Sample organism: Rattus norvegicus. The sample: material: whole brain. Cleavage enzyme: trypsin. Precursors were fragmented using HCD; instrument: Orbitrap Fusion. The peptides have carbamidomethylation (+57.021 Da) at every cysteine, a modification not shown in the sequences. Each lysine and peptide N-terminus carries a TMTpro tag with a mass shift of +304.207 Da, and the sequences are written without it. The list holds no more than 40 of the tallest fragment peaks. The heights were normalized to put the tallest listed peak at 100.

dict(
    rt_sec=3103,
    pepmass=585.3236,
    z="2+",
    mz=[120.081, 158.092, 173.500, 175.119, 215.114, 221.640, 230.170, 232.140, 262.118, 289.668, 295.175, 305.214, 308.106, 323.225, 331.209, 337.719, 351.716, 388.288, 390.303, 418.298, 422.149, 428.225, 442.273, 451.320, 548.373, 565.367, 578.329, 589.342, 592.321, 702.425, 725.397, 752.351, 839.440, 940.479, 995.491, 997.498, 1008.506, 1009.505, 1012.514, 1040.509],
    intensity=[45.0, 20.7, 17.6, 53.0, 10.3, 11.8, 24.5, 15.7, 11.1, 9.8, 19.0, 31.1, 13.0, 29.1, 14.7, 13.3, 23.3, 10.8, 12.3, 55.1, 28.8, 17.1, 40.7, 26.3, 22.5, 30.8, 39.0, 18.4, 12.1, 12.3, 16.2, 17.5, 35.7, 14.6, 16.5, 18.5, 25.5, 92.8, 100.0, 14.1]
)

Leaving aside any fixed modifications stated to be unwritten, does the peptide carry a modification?
The answer is no.

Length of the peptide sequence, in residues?
Residue count: 7.

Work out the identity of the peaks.
120.081,immonium F
158.092,y1-NH3
175.119,y1
215.114,y2-NH3
232.140,y2
305.214,cleaved tag
331.209,y3
390.303,a1
418.298,b1
422.149,CFN internal
428.225,y4-NH3
578.329,b2
592.321,y5
725.397,b3
752.351,y6
839.440,b4

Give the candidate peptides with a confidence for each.
* LCFNVGR | confident

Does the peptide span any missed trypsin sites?
No site was missed.

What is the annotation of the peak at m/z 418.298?
mz=418.298; ion=b1; description=the first residue (L), charge 1+